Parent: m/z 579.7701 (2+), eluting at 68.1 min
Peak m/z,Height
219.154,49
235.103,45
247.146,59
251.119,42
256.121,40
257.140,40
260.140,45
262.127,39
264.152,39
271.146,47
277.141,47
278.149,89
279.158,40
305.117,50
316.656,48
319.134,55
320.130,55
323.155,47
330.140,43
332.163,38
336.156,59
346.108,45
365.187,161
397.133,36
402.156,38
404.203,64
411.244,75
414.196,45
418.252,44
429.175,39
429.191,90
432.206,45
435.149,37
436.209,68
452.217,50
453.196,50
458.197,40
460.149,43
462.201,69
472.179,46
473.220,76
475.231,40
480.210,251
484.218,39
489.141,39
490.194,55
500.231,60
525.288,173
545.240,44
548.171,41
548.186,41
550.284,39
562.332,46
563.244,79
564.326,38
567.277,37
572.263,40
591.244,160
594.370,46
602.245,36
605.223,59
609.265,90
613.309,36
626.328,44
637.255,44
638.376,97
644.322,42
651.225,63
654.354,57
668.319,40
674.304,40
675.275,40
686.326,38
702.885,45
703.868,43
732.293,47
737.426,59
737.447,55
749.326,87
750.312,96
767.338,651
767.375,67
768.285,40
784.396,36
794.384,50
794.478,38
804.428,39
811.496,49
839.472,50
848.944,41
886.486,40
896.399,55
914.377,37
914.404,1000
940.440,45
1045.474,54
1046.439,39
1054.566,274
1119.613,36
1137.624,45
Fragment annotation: y2 = 278.149; y3 = 365.187; y4 = 480.210; y6 = 767.338; y7 = 914.404; y2-H2O = 260.140; y4-H2O = 462.201; y5-H2O = 563.244; y6-H2O = 749.326; y6-NH3 = 750.312; y7-H2O = 896.399; internal-WTDS = 490.194
Top hit: LMFWTDSMK
Confidence: 99%
Molecular formula: C53H79N11O14S2; Error: +0.6 ppm; Share of listed intensity explained: 36%; Backbone bonds with an ion: 5 of 8; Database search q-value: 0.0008; Neutral mass: 1157.526 Da; Order not shown by the fragments: L1-M2, W4-T5, M8-K9

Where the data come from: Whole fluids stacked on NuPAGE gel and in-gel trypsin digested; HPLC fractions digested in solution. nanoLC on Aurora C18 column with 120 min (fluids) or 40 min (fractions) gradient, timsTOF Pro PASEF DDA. The digestion used trypsin. Analysis was carried out on timsTOF Pro.